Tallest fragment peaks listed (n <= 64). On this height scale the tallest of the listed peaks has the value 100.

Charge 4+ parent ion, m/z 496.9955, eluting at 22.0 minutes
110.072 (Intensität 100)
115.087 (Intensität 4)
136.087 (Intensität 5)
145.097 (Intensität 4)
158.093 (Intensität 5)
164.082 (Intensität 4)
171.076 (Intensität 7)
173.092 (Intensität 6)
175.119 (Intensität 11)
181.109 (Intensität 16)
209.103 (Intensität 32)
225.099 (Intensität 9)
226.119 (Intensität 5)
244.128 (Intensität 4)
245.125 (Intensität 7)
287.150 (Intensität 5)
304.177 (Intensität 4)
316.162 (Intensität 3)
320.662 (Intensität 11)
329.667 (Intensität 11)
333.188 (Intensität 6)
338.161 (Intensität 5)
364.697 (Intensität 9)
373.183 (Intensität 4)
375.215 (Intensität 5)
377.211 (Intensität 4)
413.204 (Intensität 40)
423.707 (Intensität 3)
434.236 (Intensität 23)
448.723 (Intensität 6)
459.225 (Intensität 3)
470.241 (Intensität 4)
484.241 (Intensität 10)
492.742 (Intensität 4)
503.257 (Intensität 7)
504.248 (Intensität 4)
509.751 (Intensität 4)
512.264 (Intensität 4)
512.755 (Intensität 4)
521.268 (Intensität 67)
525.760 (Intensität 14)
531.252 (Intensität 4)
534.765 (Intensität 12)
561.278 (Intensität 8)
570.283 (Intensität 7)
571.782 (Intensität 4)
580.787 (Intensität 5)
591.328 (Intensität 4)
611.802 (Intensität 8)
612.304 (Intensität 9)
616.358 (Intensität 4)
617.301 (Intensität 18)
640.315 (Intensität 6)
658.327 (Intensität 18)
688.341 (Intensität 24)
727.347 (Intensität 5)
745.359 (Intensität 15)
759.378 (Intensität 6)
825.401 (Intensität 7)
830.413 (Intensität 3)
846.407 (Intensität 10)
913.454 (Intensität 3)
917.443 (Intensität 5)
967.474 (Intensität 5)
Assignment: HAFRPTN(deam)AATATSHSTASR - 0.99
Chemical formula: C82H129N29O29 | Monoisotopic mass: 1983.9511 Da | Error: +0.9 ppm | Share of listed intensity explained: 82% | Organism: Homo sapiens | Order not fixed by the main ion series: H1-A2, F3-N7, A17-S18
Annotated peaks: y1 at 175.119; y3 at 333.188; y4 at 434.236; y5 at 521.268; y6 at 658.327; y6++ at 329.667; y7 at 745.359; y7++ at 373.183; y8 at 846.407; y8++ at 423.707; y9 at 917.443; y9++ at 459.225; y10++ at 509.751; y12++ at 580.787; b2 at 209.103; b7 at 825.401; b7++ at 413.204; b8++ at 448.723; b9 at 967.474; b9++ at 484.241; b10++ at 534.765; b11++ at 570.283; y1-NH3 at 158.093; y2-NH3 at 245.125; y3-NH3 at 316.162; y5-H2O at 503.257; y6-H2O at 640.315; y6-H2O++ at 320.662; y7-H2O at 727.347; y12-H2O++ at 571.782; b3-H2O at 338.161; b10-H2O++ at 525.760; b11-H2O++ at 561.278; b12-H2O++ at 611.802; a2 at 181.109; p-NH3++++ at 492.742; int AT-CO at 145.097; int AT at 173.092; int SH at 225.099; int AAT-H2O at 226.119; int AAT at 244.128; int FR at 304.177; int AFR at 375.215; Imm-H at 110.072; b12-H2O++ iso1 at 612.304

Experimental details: Organism: Homo sapiens. The digesting enzyme was trypsin. Fragmentation used: HCD.